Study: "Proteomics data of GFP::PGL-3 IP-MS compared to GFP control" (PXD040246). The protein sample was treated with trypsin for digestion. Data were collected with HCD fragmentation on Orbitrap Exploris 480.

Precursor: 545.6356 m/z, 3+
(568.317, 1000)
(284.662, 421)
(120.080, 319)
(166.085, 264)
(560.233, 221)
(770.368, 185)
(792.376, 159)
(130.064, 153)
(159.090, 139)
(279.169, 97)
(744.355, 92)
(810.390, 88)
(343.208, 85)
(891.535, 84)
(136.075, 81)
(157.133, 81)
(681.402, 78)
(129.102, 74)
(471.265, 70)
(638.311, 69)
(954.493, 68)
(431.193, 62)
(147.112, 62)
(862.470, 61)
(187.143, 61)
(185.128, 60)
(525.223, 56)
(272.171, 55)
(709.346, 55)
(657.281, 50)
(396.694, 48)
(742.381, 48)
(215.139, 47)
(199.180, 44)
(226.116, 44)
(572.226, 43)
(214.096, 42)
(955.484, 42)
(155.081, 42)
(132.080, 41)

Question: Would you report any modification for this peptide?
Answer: No.

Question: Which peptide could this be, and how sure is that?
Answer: IAPGFEEPLIPQAPR, probability 99%

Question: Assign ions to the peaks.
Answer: y2 at 272.171, y3 at 343.208, y4 at 471.265, y5 at 568.317, y5++ at 284.662, y6 at 681.402, y8 at 891.535, b2 at 185.128, b7 at 744.355, b9 at 954.493, a2 at 157.133, internal PG at 155.081, internal PQ at 226.116, internal PGFE at 431.193, internal PGFEE at 560.233, internal PGFEEP at 657.281, F immonium at 120.080

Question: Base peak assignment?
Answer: m/z 568.317 corresponds to y5, i.e. the last 5 residues (PQAPR), charge 1+.

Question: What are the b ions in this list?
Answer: b2, b7 and b9.

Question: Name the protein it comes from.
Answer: Microtubule-associated protein homolog maph-1.1 (maph-1.1, P91859), residues 562 to 576; it is shared, with other genes numbering 2.

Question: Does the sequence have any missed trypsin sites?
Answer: The peptide contains none.